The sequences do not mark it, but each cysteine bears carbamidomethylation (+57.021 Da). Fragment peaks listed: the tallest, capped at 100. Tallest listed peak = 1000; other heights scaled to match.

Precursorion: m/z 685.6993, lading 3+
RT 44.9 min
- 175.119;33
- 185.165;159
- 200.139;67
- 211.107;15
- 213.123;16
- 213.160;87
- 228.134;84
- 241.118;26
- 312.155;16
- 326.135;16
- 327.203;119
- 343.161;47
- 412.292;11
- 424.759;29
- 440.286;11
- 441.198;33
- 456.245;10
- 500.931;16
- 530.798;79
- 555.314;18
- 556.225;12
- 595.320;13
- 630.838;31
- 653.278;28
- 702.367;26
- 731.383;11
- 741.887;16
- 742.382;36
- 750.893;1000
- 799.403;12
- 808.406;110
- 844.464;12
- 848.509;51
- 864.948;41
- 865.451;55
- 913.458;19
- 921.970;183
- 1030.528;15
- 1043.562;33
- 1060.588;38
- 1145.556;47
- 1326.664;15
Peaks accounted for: y1 +R 175.119; y7 848.509; y7(2+) 424.759; y9 +PD 1060.588; y9(2+) 530.798; y10(2+) +E 595.320; y11(2+) +A 630.838; y12(2+) +E[+14.0157] 702.367; y13(2+) +P 750.893; y14(2+) +D 808.406; y15(2+) +L 864.948; y16(2+) +N 921.970; b2 +VI 213.160; b3 +N 327.203; b4 +L 440.286; b5 +D 555.314; y9-17 1043.562; y13-18(2+) 741.887; y13-17(2+) 742.382; y14-18(2+) 799.403; y16-17(2+) 913.458; a2 185.165; a4 412.292; IN-28 internal 200.139; PE[+14.0157]-28 internal 213.123; IN internal 228.134; PE[+14.0157] internal 241.118; PE[+14.0157]A internal 312.155; NLD internal 343.161; PE[+14.0157]AE internal 441.198; INLD internal 456.245; PE[+14.0157]AEPD internal 653.278; y15(2+) 13C 865.451
Assignment: VINLDPE[+14.0157]AEPDIYGAIRR - probable, 90%
PTMs: methylation on E7
Chemical formula: C91H147N25O29
Monoisotopic mass: 2054.0797 Da
Intensity explained: 94%
Bonds covered: 10 of 17
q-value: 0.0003
Observed mass: 2054.076 Da
Order not fixed by the main ion series: V1-I2, P10-D11, I12-R17

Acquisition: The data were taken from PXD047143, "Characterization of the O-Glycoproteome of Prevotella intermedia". Material from Prevotella intermedia ATCC 25611 = DSM 20706 was analysed. Recorded for this sample: strain: ATCC 25611. Proteins were subjected to digestion with trypsin. The instrument in this experiment was Orbitrap Fusion Lumos.